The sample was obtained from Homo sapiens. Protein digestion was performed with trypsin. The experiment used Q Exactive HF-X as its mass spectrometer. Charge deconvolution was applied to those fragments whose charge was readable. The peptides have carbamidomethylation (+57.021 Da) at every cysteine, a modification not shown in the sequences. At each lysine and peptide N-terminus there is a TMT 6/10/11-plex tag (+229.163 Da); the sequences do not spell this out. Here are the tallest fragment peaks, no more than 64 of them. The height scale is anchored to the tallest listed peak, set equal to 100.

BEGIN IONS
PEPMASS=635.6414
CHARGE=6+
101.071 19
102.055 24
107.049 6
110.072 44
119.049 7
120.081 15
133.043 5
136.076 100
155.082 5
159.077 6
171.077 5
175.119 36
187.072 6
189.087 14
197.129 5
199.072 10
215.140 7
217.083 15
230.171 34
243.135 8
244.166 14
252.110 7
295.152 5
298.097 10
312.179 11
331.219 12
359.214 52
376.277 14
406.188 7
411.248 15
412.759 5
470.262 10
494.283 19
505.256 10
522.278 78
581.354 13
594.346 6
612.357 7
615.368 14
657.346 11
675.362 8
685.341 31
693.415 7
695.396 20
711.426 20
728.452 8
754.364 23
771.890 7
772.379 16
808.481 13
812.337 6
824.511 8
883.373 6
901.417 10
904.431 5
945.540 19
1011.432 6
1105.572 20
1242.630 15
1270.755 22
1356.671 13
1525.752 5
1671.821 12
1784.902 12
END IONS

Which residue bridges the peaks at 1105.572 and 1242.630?
The observed gap, 137.058, agrees with the residue mass of histidine (H), 137.059.

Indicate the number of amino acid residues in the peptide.
Residue count: 30.

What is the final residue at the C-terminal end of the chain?
R = arginine.

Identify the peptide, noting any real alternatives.
#1 EYYSEADASHCIQQILESVNHCHLNGIVHR, secure

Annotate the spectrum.
175.119 y1 | 312.179 y2 | 411.248 y3 | 581.354 y5 | 695.396 y6 | 808.481 y7 | 945.540 y8 | 1105.572 y9 | 1242.630 y10 | 1356.671 y11 | 771.890 y13^2 | 1671.821 y14 | 1784.902 y15 | 359.214 b1 | 522.278 b2 | 685.341 b3 | 772.379 b4 | 901.417 b5 | 295.152 y2-NH3 | 1525.752 y13-NH3 | 754.364 b4-H2O | 331.219 a1 | 494.283 a2 | 657.346 a3 | 159.077 internal AS | 187.072 internal AD | 189.087 internal SE-CO | 199.072 internal SE-H2O | 215.140 internal LE-CO | 217.083 internal SE | 243.135 internal LE | 252.110 internal NH | 298.097 internal HC | 101.071 immonium Q | 102.055 immonium E | 110.072 immonium H | 133.043 immonium C(cam) | 136.076 immonium Y | 230.171 intact tag

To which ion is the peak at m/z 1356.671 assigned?
What appears at m/z 1356.671 is y11, namely the last 11 residues (NHCHLNGIVHR), charge 1+.